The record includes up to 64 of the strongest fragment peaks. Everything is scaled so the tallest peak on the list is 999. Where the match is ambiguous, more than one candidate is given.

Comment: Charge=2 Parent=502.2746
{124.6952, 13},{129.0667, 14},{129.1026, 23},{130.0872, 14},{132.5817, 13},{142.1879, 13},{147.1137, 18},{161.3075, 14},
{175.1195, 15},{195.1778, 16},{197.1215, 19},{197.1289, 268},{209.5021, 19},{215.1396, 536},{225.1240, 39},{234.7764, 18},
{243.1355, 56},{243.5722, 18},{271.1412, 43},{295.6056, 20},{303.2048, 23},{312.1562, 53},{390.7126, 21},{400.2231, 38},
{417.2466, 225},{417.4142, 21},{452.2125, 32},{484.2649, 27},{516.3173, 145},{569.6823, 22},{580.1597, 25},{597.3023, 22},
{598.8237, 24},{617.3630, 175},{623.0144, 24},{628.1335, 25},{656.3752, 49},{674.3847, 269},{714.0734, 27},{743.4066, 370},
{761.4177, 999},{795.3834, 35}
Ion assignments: 129.1026 y1-H2O, 130.0872 y1-NH3, 147.1137 y1, 215.1396 a2, 225.1240 b2-H2O, 243.1355 b2, 271.1412 int(VNG), 303.2048 y3, 312.1562 b3-H2O, 400.2231 y4-NH3, 417.2466 y4, 516.3173 y5, 617.3630 y6, 656.3752 y7-H2O, 674.3847 y7, 743.4066 y8-H2O, 761.4177 y8
Top candidate: EISGTVNGVK
Certainty: near certain
PTMs: none
Chemical formula: C42H74N12O16
Calculated monoisotopic mass: 1002.5346 Da
Matched intensity: 80%
Measured neutral mass: 1002.535 Da
Order taken from the database: E1-I2, G8-V9

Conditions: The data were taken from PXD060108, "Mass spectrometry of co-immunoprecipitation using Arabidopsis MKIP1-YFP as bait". Source organism: Arabidopsis thaliana. Conditions of this sample: strain: Col-0; extract: anti-YFP co-immunoprecipitate. Proteolysis: trypsin. Spectra from Q Exactive. These are deconvoluted peaks, so an ion of higher charge, the precursor included, can appear at its 1+ m/z.